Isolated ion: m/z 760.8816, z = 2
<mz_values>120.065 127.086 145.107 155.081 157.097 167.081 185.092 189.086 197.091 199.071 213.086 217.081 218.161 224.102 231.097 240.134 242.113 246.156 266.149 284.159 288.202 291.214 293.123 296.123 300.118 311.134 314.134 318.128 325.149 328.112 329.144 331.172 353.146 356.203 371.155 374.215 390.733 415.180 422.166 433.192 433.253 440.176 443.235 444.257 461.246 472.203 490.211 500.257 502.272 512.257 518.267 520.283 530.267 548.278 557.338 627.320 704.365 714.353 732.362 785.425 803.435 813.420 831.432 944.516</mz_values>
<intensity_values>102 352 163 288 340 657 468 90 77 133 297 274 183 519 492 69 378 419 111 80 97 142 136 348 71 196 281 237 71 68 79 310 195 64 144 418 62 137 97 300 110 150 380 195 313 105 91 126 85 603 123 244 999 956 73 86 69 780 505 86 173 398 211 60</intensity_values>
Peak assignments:
120.07: y1 +T
433.19: y4 +PSE
490.21: y5 +G
246.16: b1 +[+144.1021]-T
374.22: b2 +Q
461.25: b3 +S
548.28: b4 +S
732.36: b6 +PS
831.43: b7 +V
944.52: b8 +L
231.10: y2-H2O
318.13: y3-H2O
415.18: y4-H2O
472.20: y5-H2O
356.20: b2-H2O
443.24: b3-H2O
530.27: b4-H2O
627.32: b5-H2O
714.35: b6-H2O
813.42: b7-H2O
218.16: a1
433.25: a3
520.28: a4
704.37: a6
803.44: a7
127.09: GP-CO internal
155.08: GP internal
157.10: SP-CO internal
167.08: SP-H2O internal
185.09: SP internal
189.09: SE-CO internal
199.07: SE-H2O internal
217.08: SE internal
224.10: SGP-H2O internal
242.11: SGP internal
266.15: PSV-H2O internal
284.16: PSV internal
296.12: PSE-H2O internal
314.13: PSE internal
329.14: SGPS internal
371.16: GPSE internal
Hits:
1. [+144.1021]-TQSSPSVLSGPSET (firm)
Modified residues: an iTRAQ 4-plex tag on the N-terminus
Theoretical neutral mass: 1519.7488 Da
Precursor error: -0.1 ppm
Backbone bonds with an ion: 10 of 13
Organism: Homo sapiens
Precursor neutral mass: 1519.749 Da
Order not shown by the fragments: P5-S6, P11-E13

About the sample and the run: The specimen is from Homo sapiens. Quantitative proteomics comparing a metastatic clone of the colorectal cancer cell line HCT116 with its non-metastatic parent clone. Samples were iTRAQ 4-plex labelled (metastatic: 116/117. Recorded for this sample: strain: HCT116; material: cells; health: colorectal cancer; itraq mix: metastatic clone (116, 117) vs non-metastatic parent clone (114, 115). The enzyme used for digestion was trypsin. The instrument used was LTQ Orbitrap Velos.